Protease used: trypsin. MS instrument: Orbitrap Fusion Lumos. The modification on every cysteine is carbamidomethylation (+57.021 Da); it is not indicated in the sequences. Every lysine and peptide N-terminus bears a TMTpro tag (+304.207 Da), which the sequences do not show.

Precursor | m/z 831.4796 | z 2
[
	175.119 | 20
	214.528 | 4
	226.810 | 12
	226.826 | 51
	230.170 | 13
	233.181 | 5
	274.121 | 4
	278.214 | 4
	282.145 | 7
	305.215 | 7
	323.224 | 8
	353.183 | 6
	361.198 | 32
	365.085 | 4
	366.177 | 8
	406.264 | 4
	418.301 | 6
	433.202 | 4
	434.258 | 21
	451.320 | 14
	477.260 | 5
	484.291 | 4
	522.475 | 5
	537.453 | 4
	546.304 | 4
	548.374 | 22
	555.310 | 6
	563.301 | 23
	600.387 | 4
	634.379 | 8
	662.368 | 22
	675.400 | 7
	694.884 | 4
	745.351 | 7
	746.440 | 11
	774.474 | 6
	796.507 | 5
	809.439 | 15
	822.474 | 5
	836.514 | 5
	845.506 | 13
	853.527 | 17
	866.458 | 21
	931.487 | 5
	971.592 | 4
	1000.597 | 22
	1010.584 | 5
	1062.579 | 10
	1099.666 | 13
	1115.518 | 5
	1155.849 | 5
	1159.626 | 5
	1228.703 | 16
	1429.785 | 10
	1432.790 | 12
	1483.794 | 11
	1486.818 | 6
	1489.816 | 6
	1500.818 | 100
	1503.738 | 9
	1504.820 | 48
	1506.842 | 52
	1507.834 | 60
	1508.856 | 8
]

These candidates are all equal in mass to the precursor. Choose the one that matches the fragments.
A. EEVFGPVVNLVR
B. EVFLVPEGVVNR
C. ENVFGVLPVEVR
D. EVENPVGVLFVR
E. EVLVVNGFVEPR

EEVFGPVVNLVR, listed as A. Looking at matched b and y ions, we get 13 for A, 3 for B, 3 for C, 5 for D and 3 for E.

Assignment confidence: 99%
Assigned peaks: 175.119 y1, 305.215 whole tag, 406.264 a1, 434.258 b1, 484.291 y4-17, 563.301 b2, 600.387 y5, 634.379 a3, 662.368 b3, 796.507 y7, 809.439 b4, 822.474 p-18^2, 853.527 y8, 866.458 b5, 1000.597 y9, 1062.579 b7, 1099.666 y10, 1228.703 y11